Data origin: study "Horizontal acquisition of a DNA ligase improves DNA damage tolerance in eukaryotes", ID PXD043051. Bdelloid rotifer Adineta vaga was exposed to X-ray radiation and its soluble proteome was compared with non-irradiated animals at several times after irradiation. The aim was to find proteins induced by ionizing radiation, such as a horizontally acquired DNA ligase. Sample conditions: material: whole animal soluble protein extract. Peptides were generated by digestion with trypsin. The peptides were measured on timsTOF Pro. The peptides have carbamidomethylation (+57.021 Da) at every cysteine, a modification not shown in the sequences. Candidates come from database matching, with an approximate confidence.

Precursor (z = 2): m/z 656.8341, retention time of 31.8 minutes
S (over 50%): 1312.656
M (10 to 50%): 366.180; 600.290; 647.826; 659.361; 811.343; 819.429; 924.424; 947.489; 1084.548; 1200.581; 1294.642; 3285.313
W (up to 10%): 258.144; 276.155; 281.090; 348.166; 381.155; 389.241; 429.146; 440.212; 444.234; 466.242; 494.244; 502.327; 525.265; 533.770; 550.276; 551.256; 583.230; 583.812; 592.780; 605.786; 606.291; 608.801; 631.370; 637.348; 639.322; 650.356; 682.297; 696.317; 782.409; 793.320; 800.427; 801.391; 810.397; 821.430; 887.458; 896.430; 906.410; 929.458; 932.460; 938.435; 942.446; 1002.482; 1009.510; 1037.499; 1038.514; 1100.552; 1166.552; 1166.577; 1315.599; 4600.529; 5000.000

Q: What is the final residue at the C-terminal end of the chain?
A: K (lysine).

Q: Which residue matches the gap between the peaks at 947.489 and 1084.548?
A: The peaks are 137.059 apart, matching histidine (H) with residue mass 137.059.

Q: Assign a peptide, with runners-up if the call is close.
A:
  LDHQGMELIEK, 99%

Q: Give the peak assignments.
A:
y2-18	258.14
y2	276.16
b3-18	348.17
b3	366.18
DHQ internal	381.16
y3	389.24
a4	466.24
b4	494.24
y4	502.33
y9-18^2+	533.77
b5	551.26
y10^2+	600.29
y5	631.37
prec-18^2+	647.83
b6	682.30
b7-18	793.32
b7	811.34
y7	819.43
a8	896.43
b8-18	906.41
b8	924.42
y8	947.49
a9	1009.51
b9	1037.50
y9	1084.55
b10	1166.55
prec	1312.66

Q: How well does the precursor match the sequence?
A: The expected m/z is 656.8319, making the error +3.3 ppm.

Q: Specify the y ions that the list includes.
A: y2, y3, y4, y5, y7, y8, y9 and y10.